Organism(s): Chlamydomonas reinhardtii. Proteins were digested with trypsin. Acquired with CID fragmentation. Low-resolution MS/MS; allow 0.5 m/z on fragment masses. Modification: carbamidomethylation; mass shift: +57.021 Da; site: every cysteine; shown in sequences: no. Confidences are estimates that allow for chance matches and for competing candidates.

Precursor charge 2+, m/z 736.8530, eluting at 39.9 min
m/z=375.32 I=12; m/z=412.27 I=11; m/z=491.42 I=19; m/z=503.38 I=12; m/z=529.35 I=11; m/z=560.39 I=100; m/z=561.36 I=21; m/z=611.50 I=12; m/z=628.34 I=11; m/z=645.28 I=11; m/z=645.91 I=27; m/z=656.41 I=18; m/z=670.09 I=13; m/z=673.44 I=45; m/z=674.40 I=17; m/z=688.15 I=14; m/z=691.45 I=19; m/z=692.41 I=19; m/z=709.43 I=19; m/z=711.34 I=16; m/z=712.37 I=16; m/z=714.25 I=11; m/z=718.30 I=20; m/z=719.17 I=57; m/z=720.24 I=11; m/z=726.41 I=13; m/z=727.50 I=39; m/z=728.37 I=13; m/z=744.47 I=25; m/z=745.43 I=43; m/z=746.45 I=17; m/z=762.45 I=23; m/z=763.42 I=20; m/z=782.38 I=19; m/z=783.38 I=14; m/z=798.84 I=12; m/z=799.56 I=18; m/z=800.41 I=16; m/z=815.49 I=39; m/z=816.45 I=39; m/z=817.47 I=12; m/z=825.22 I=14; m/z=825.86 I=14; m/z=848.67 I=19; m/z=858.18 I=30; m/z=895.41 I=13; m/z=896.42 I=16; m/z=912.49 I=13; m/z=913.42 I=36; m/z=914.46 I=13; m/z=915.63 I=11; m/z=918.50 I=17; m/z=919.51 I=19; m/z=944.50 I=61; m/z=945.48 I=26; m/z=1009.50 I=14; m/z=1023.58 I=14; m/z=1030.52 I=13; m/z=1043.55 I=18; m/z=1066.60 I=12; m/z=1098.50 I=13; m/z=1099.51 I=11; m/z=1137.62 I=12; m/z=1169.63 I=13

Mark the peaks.
mz,ion
375.32,y3 +AER
503.38,y4 +Q
560.39,y5 +G
673.44,y6 +L
744.47,y7 +A
815.49,y8 +A
944.50,y9 +E
1043.55,y10 +V
529.35,b5
913.42,b9
1098.50,b11 +GQ
1169.63,b12 +A
656.41,y6-NH3
726.41,y7-H2O
412.27,b4-H2O
711.34,b7-H2O
782.38,b8-H2O
895.41,b9-H2O
896.42,b9-NH3
561.36,y5 13C
674.40,y6 13C
914.46,b9 13C
945.48,y9 13C
1099.51,b11 13C

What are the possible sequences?
1) EGNEVEAALGQAER, probability 99%

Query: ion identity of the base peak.
At m/z 560.39 the ion is y5, which denotes the last 5 residues (GQAER), charge 1+.

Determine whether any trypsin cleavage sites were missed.
None were missed.

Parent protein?
magnesium chelatase (CHLRE_11g477625v5, A0A2K3D8F4), residues 257 to 270.